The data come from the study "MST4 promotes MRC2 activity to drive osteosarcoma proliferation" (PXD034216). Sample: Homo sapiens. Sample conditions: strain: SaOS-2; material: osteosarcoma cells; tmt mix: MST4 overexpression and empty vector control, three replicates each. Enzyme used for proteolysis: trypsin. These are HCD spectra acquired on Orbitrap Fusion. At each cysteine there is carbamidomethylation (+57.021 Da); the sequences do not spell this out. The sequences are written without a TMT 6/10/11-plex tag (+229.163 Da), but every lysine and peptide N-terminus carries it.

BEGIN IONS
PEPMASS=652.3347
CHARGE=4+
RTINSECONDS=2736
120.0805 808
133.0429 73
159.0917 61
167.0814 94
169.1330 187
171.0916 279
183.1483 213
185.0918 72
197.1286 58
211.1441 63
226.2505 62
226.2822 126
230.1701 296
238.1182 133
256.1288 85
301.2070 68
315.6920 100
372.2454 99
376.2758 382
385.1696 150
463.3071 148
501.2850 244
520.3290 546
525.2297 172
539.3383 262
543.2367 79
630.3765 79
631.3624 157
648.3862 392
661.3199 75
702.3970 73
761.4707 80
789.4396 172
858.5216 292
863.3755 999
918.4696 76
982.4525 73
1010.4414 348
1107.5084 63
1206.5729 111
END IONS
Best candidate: AAECSDFPVPSAEGTPIQGSK
Confidence in the match: secure
Modified residues: only the fixed ones
Elemental formula: C107[13C]8H182N26[15N]2O38S
Mass error: -0.1 ppm
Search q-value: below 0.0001
Protein match: Isoform 2 of Dystonin (DST, Q03001-8)
Protein positions: 5031-5051
Assigned peaks:
- b6, 863.3755
- F immonium, 120.0805
- y3, 520.3290
- y4, 648.3862
- y1, 376.2758
- b7, 1010.4414
- tag ion, 230.1701
- y6, 858.5216
- b3, 501.2850
- int(PI-CO), 183.1483
- int(PV-CO), 169.1330
- y4-NH3, 631.3624
- int(PSAE), 385.1696
- y2, 463.3071
- int(PSA-H2O), 238.1182
- b9, 1206.5729
- y4-H2O++, 315.6920
- b2, 372.2454
- int(PS-H2O), 167.0814
- int(PSA), 256.1288
- y5, 761.4707
- int(PSAEGT), 543.2367
- y4-H2O, 630.3765
- b4, 661.3199
- C(cam) immonium, 133.0429
- a7, 982.4525
- int(PS), 185.0918
- b1, 301.2070
- int(PI), 211.1441
- b8, 1107.5084
- int(PV), 197.1286